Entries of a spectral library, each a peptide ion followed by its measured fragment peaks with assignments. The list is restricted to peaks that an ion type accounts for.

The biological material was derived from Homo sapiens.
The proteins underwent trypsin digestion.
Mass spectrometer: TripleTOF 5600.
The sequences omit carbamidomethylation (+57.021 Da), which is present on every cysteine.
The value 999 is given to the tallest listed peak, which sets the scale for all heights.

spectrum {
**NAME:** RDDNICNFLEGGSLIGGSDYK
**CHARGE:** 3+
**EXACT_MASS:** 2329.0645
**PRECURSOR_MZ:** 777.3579
86.099=837 L/I immonium
310.181=391 y2
387.158=283 b3
501.208=474 b4
504.250=218 internal NFLE
518.214=524 b8²⁺
569.263=499 y5
586.293=303 a5
614.282=530 b5
626.274=999 y6
739.370=723 y7
774.332=474 b6
888.351=726 b7
939.473=246 y9
996.510=218 y10
1035.445=865 b8
1053.538=835 y11
1120.523=335 a9
1148.496=663 b9
1165.520=253 y12-NH3
1182.554=725 y12
1277.560=383 b10
1295.652=310 y13
}
Conf.: 0.99